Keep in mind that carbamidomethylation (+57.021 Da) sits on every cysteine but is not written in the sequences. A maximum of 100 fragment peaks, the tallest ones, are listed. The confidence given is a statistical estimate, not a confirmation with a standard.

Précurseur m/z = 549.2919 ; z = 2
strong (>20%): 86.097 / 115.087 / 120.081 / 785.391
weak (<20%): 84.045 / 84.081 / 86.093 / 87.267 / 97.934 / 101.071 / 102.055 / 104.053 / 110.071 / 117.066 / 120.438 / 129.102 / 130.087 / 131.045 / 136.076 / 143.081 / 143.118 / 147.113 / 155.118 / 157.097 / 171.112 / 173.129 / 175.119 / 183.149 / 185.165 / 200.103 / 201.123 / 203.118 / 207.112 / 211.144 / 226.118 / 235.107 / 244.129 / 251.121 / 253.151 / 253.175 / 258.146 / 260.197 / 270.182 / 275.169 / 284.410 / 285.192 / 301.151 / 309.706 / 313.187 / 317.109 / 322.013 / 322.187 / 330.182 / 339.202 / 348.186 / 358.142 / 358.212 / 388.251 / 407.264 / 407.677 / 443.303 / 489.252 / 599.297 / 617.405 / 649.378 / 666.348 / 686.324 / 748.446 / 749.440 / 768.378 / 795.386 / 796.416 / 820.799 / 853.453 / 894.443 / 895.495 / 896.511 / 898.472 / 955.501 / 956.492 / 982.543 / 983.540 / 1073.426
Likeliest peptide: (carb)-VGIVSNYFR
Certainty: 85%
Other candidates: nothing close
PTMs: carbamylation on the N-terminus | Monoisotopic mass: 1096.5665 Da | Precursor error: +2.5 ppm | Intensity explained: 60% | Backbone bonds with an ion: 7 of 8 | Observed mass: 1096.569 Da
Assignments: 86.097 immonium L/I, 120.081 immonium F, 785.391 y6, 115.087 a1, 686.324 y5, 200.103 b2, 313.187 b3, 143.081 b1, 955.501 y8, 285.192 a3, 175.119 y1, 136.076 immonium Y, 143.118 GI-CO internal, 301.151 VSN internal, 599.297 y4, 322.187 y2, 270.182 GIV internal, 898.472 y7, 171.112 GI internal

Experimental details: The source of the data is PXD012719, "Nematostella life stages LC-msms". Source species: Nematostella vectensis. The digesting enzyme was trypsin. Peptides were fragmented with HCD and the spectra were recorded on Q Exactive.